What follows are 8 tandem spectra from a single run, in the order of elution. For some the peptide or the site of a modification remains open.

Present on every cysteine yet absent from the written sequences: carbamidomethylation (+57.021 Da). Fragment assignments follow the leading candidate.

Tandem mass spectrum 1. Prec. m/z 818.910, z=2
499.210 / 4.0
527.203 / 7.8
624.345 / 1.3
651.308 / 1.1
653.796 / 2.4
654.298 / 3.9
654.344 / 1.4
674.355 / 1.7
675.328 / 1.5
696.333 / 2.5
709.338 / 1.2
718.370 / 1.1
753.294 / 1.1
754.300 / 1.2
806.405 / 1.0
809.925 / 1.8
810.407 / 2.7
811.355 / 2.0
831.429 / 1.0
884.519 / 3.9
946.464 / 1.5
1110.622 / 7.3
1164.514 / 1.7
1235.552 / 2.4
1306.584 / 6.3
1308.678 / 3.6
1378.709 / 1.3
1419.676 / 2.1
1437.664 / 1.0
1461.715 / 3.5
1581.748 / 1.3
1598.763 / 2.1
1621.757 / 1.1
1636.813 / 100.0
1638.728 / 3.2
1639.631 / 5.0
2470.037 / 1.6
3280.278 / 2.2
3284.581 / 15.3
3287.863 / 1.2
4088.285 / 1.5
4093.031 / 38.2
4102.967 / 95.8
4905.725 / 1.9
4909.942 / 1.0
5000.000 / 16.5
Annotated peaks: 884.52 [y10]; 1110.62 [y12]; 624.35 [y13²⁺]; 718.37 [y15²⁺]; 527.20 [b5]; 753.29 [b7]; 1164.51 [b12]; 1235.55 [b13]; 1306.58 [b14]; 653.80 [b14²⁺]; 1419.68 [b15]; 499.21 [a5]; 810.41 [prec-NH3²⁺]; 1636.81 [prec]
Matches: {"SNMGHPEPASGVAALAK": 0.90}

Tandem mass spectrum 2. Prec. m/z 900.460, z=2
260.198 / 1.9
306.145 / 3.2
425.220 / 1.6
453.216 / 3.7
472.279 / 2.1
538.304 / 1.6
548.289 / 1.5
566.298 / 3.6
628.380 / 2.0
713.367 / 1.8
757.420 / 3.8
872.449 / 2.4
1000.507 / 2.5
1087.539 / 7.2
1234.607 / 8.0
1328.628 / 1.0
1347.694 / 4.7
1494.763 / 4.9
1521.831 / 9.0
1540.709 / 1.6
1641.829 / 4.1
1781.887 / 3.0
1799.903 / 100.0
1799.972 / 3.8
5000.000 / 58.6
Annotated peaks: 1087.54 [y9]; 1234.61 [y10]; 1347.69 [y11]; 453.22 [b4]; 566.30 [b5]; 713.37 [b6]; 548.29 [b9²⁺]; 425.22 [a4]; 538.30 [a5]; 1799.90 [prec]
Matches: {"HLSDIFPRENEIDSK": 0.85}

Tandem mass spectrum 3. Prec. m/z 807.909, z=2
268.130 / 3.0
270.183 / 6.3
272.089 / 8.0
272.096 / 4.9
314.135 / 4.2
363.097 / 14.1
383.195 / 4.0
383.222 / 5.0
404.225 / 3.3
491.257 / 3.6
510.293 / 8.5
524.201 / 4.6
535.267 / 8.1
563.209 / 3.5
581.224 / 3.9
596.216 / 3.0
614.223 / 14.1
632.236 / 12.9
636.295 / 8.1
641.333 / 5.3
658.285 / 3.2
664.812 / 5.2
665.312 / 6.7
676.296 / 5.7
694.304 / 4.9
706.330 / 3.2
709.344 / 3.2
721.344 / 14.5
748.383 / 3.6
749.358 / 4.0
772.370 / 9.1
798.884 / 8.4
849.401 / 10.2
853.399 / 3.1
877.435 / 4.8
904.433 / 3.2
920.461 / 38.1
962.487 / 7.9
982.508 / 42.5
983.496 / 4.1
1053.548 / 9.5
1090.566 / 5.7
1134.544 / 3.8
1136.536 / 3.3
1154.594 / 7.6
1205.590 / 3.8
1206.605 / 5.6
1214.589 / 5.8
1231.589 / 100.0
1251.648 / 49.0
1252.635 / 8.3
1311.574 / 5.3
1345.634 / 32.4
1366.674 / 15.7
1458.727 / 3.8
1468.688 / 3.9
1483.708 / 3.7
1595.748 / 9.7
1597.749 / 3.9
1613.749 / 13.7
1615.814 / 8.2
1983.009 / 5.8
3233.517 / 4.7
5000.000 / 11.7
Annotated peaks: 404.23 [y4]; 535.27 [y5]; 721.34 [y6]; 849.40 [y7]; 962.49 [y8]; 1134.54 [y10]; 1231.59 [y11]; 1345.63 [y12]; 1458.73 [y13]; 270.18 [b3]; 664.81 [y12-NH3²⁺]; 636.30 [b7-NH3]; 877.44 [b9-NH3]; 383.20 [int(PGDL)]; 665.31 [y12-NH3²⁺ iso1]
Matches: {"GVINPGDLQWMTAGR": 0.99}
Another precursor seems to contribute: TGSYDGIPAWLYDR (2+, m/z 807.38): 524.20 [b5]; 581.22 [b6]; 694.30 [b7]; 920.46 [y7]; 1090.57 [y9]; 1205.59 [y10]

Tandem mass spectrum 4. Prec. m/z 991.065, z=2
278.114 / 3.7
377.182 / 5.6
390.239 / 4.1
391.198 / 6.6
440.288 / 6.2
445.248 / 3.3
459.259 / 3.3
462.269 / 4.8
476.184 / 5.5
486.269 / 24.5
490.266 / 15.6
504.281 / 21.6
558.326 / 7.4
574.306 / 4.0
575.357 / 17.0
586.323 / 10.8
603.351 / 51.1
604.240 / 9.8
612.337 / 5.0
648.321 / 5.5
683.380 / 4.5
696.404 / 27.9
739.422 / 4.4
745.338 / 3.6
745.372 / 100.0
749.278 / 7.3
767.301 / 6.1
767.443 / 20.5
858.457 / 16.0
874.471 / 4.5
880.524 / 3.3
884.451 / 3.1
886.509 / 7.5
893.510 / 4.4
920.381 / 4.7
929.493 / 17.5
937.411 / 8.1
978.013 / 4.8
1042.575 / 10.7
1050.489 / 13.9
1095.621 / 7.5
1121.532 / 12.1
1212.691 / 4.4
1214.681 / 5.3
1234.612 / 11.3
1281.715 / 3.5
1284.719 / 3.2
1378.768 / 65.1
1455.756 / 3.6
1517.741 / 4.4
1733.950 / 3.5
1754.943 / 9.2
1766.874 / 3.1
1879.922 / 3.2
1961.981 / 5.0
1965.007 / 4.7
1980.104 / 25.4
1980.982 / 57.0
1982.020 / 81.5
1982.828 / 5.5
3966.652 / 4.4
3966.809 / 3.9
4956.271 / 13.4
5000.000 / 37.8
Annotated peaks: 486.27 [y4]; 696.40 [y6]; 767.44 [y7]; 880.52 [y8]; 1095.62 [y10]; 1281.72 [y12]; 1378.77 [y13]; 739.42 [y14²⁺]; 1754.94 [y16]; 390.24 [b3]; 504.28 [b4]; 603.35 [b5]; 886.51 [b8]; 1214.68 [b11]; 586.32 [b5-NH3]; 683.38 [b6-NH3]; 575.36 [a5]; 377.18 [int(YNV)]; 391.20 [int(LYN)]; 490.27 [int(LYNV)]; 612.34 [int(PSVSQI)]
Matches: {"ILYNVPSVSQIAPLPQNK": 0.99}

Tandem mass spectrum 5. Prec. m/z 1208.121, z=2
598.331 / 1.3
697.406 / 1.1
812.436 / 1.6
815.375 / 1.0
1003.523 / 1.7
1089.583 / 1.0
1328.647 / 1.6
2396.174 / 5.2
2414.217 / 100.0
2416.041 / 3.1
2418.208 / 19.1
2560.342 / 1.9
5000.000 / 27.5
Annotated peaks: 598.33 [b5]; 697.41 [b6]; 812.44 [b7]
Matches: {"YHIALVDYLPAGCEPLNTQLK": 0.60}

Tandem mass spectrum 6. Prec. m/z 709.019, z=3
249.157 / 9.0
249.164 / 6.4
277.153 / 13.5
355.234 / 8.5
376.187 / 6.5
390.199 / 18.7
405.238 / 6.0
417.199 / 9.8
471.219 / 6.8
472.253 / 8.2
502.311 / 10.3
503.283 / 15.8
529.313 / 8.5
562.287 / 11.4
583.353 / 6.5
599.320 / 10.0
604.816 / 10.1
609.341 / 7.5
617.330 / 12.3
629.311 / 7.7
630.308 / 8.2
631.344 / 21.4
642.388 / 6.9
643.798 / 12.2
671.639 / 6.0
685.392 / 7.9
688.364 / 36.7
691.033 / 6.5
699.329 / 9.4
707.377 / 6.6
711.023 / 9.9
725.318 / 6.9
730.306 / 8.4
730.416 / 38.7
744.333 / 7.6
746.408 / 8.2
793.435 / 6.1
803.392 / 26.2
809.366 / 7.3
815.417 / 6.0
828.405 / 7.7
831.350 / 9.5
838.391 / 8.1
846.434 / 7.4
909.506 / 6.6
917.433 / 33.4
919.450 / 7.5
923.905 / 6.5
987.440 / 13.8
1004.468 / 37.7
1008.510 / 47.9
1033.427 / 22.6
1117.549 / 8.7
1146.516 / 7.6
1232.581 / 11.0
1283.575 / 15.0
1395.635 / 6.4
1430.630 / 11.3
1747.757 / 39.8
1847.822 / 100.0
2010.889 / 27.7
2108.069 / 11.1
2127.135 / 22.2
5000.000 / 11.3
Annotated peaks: 390.20 [y3]; 503.28 [y4]; 631.34 [y5]; 688.36 [y6]; 803.39 [y7]; 917.43 [y8]; 1004.47 [y9]; 1117.55 [y10]; 1232.58 [y11]; 1395.64 [y12]; 355.23 [b4]; 617.33 [b6]; 730.42 [b7]; 1008.51 [b9]; 987.44 [y9-NH3]; 599.32 [b6-H2O]; 376.19 [int(FDL)]
Matches: {"LAVAFDLYDISNDGQIDQK": 0.99}

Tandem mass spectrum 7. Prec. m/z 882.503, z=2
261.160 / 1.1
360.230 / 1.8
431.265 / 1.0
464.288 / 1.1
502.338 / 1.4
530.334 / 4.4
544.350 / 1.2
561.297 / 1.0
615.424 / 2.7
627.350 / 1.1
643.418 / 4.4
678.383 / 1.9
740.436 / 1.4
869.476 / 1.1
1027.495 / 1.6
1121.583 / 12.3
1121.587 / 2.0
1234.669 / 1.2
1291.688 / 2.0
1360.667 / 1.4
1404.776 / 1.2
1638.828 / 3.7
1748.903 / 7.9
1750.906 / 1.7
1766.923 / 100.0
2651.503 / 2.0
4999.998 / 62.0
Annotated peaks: 678.38 [y6]; 1121.58 [y11]; 561.30 [y11²⁺]; 1234.67 [y12]; 1291.69 [y13]; 1404.78 [y14]; 261.16 [b2]; 360.23 [b3]; 530.33 [b5]; 643.42 [b6]; 502.34 [a5]; 615.42 [a6]
Matches: {"LFVLGLPTGSTPLGTYK": 0.90}

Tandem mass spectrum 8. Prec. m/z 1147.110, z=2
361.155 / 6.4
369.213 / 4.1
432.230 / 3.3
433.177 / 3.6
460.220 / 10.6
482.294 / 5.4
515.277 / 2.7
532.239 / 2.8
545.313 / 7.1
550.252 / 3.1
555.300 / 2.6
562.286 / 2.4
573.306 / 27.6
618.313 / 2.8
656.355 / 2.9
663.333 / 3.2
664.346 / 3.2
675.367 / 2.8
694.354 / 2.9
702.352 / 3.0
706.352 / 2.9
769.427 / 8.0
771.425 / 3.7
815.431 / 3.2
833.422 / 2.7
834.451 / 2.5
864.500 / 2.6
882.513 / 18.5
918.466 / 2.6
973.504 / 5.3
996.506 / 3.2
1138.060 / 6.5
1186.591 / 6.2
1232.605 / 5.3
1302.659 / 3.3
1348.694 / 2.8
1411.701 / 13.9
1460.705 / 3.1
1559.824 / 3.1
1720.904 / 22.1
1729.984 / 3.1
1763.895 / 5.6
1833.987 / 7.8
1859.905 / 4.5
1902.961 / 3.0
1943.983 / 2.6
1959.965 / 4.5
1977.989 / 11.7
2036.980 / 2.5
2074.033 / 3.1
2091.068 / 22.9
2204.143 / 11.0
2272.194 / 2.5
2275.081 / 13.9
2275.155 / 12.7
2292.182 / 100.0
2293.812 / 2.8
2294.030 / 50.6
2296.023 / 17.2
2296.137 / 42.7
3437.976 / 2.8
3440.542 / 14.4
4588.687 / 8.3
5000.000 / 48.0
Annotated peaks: 1186.59 [y10]; 1411.70 [y12]; 706.35 [y12²⁺]; 1720.90 [y15]; 1833.99 [y16]; 361.16 [b3]; 460.22 [b4]; 573.31 [b5]; 769.43 [b7]; 882.51 [b8]; 555.30 [b5-H2O]; 864.50 [b8-H2O]; 432.23 [a4]; 545.31 [a5]
Matches: {"SLCVLPVLPQPDNLSAWIDR": 0.90}

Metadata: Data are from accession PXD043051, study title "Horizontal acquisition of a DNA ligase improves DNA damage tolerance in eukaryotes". This one is from Adineta vaga. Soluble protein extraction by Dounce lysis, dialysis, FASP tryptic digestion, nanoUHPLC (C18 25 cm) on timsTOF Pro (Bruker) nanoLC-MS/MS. Conditions of this sample: material: whole animal soluble protein extract. The protein sample was treated with trypsin for digestion. Measured on timsTOF Pro.